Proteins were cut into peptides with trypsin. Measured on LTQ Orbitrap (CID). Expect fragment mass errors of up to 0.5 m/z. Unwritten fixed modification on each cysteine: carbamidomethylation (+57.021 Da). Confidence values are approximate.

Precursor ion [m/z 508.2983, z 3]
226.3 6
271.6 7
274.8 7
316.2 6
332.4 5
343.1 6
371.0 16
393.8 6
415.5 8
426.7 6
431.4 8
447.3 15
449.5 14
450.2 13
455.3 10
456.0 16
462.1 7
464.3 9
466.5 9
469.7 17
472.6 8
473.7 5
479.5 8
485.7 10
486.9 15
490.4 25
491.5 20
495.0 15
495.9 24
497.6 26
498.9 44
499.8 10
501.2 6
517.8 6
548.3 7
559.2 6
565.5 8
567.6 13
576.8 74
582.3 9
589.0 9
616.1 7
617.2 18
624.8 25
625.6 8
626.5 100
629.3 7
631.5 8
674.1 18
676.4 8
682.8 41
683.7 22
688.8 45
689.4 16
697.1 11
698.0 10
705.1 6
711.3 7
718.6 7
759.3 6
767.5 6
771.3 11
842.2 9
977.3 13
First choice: SALVGHKAEGGAGLKK, probability 99%
Modified residues: none | Bond coverage: 9 of 15 | Precursor neutral mass: 1521.873 Da | Residues whose order the peaks leave open: G5-H6, K7-A8, G10-L14
Fragment assignments: b9^2+ = 447.3 | b6 = 565.5 | y12^2+ = 576.8 | b14^2+ = 624.8 | y13^2+ = 626.5 | b7-NH3 = 676.4 | y14^2+ = 682.8 | b15^2+ = 688.8 | y15^2+ = 718.6 | y8 = 759.3